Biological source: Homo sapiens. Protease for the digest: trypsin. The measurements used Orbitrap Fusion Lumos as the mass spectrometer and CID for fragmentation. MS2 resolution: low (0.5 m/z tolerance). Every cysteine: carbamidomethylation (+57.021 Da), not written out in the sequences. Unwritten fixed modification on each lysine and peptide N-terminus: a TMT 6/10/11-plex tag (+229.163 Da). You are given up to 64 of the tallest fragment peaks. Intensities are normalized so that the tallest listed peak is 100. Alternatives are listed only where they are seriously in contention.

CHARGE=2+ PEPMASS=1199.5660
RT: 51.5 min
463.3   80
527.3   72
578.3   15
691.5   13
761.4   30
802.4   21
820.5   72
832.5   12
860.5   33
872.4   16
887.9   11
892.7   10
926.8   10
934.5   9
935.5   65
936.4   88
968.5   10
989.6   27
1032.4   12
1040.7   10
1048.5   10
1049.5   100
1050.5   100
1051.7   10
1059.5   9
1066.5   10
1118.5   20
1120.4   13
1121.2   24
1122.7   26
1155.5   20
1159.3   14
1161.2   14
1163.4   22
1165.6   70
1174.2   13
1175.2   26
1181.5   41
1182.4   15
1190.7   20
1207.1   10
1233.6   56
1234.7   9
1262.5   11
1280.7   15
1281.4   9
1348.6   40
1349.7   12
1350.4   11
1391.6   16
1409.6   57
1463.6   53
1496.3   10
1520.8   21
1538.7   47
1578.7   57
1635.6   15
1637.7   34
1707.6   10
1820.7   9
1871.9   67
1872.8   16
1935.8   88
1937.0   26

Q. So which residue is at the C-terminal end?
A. K, lysine.

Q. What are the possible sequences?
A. APEPHVEEDDDDELDSK (0.99)

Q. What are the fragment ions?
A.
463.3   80 y2+
527.3   72 b3+
578.3   15 y3+
691.5   13 y4+
761.4   30 b5+
802.4   21 ?
820.5   72 y5+
832.5   12 a6+
860.5   33 b6+
872.4   16 ?
887.9   11 y13++
892.7   10 ?
926.8   10 ?
934.5   9 ?
935.5   65 y6+
936.4   88 y14++
968.5   10 b15++
989.6   27 b7+
1032.4   12 ?
1040.7   10 ?
1048.5   10 ?
1049.5   100 y16++
1050.5   100 y7+
1051.7   10 y7+ 13C
1059.5   9 ?
1066.5   10 ?
1118.5   20 b8+
1120.4   13 ?
1121.2   24 ?
1122.7   26 ?
1155.5   20 ?
1159.3   14 ?
1161.2   14 ?
1163.4   22 ?
1165.6   70 y8+
1174.2   13 ?
1175.2   26 ?
1181.5   41 ?
1182.4   15 ?
1190.7   20 precursor-H2O++
1207.1   10 ?
1233.6   56 b9+
1234.7   9 b9+ 13C
1262.5   11 y9-H2O+
1280.7   15 y9+
1281.4   9 ?
1348.6   40 b10+
1349.7   12 b10+ 13C
1350.4   11 ?
1391.6   16 y10-H2O+
1409.6   57 y10+
1463.6   53 b11+
1496.3   10 ?
1520.8   21 ?
1538.7   47 y11+
1578.7   57 b12+
1635.6   15 ?
1637.7   34 y12+
1707.6   10 b13+
1820.7   9 b14+
1871.9   67 y14+
1872.8   16 y14+ 13C
1935.8   88 b15+
1937.0   26 b15+ 13C

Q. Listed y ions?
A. y2, y3, y4, y5, y6, y7, y8, y9, y10, y11, y12, y13, y14 and y16.

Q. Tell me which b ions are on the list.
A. b3, b5, b6, b7, b8, b9, b10, b11, b12, b13, b14 and b15.